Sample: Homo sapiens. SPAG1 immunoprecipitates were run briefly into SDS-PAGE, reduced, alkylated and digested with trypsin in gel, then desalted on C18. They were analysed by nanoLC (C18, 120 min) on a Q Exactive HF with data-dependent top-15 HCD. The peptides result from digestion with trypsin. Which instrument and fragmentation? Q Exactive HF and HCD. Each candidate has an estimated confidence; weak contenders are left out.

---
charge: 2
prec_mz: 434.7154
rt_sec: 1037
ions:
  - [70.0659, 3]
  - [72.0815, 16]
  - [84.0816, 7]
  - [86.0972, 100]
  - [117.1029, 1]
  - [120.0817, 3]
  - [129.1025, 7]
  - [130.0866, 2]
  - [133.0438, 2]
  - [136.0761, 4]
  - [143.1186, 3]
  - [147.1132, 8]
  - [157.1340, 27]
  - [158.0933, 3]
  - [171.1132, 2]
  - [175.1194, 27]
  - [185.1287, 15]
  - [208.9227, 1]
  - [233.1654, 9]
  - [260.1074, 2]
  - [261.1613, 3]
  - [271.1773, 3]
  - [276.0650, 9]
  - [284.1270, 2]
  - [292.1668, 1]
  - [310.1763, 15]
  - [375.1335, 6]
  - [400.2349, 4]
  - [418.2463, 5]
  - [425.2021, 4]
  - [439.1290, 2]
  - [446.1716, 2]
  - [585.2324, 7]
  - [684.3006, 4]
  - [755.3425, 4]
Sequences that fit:
1) LAVC(+57.02)DYK, firm, 99%
Modifications: carbamidomethylation on C4
Molecular formula: C38H61N9O12S
Monoisotopic mass: 867.4160 Da
Cleavages seen: 6 of 6
From protein: Plectin (PLEC, Q15149)
Location: 947-953
Measured neutral mass: 867.416 Da
Specificity: one end was not made by the enzyme
Stretches of unproven order: none
Matched peaks:
- 147.1132: y1
- 310.1763: y2
- 425.2021: y3
- 585.2324: y4
- 684.3006: y5
- 755.3425: y6
- 185.1287: b2
- 129.1025: y1-H2O
- 130.0866: y1-NH3
- 292.1668: y2-H2O
- 157.1340: a2
- 143.1186: int AV-CO
- 171.1132: int AV
- 260.1074: int VC(+57.02)
- 276.0650: int C(+57.02)D
- 375.1335: int VC(+57.02)D
- 439.1290: int C(+57.02)DY
- 446.1716: int AVC(+57.02)D
- 72.0815: immonium V
- 84.0816: immonium K-NH3
- 86.0972: immonium L/I
- 133.0438: immonium C(cam)
- 136.0761: immonium Y